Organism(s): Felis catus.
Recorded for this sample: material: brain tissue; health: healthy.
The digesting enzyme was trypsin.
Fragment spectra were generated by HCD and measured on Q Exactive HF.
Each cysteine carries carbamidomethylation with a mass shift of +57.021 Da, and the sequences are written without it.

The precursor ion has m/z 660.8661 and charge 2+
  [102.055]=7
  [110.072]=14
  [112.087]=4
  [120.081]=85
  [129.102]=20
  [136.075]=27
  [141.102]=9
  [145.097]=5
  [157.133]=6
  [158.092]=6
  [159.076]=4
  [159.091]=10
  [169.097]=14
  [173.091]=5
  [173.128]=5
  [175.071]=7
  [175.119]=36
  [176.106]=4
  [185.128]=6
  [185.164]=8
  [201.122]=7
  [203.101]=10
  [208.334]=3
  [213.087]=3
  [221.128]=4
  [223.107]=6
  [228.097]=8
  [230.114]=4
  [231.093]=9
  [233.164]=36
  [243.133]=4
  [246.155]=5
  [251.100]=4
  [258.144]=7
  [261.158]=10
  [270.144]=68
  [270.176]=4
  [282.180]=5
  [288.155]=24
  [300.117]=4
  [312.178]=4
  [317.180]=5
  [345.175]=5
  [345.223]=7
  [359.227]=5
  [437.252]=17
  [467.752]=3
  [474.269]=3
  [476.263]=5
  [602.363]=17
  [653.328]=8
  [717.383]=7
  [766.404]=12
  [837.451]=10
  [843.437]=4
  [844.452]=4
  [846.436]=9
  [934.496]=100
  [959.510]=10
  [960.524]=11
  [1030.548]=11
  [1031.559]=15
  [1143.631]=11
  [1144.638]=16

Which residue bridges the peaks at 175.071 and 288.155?
The step is 113.084; leucine or isoleucine (L/I) has residue mass 113.084 and matches it.

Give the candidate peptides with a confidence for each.
SSLVPALTDYVR (prob. 0.99)

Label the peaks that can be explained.
934.496 y8; 270.144 b3-H2O; 175.119 y1; 136.075 imm. Y; 288.155 b3; 437.252 y3; 766.404 y6; 837.451 y7; 653.328 y5; 175.071 b2; 158.092 y1-NH3; 282.180 internal PAL; 112.087 imm. R-NH3; 467.752 y8(2+)
Probable second peptide in the scan: LFTESTGVLALEDKELGR, charge 3, m/z 660.02; its peaks: 261.158 b2; 345.223 y3; 474.269 y4; 602.363 y5; 717.383 y6; 846.436 y7; 959.510 y8; 1030.548 y9; 1143.631 y10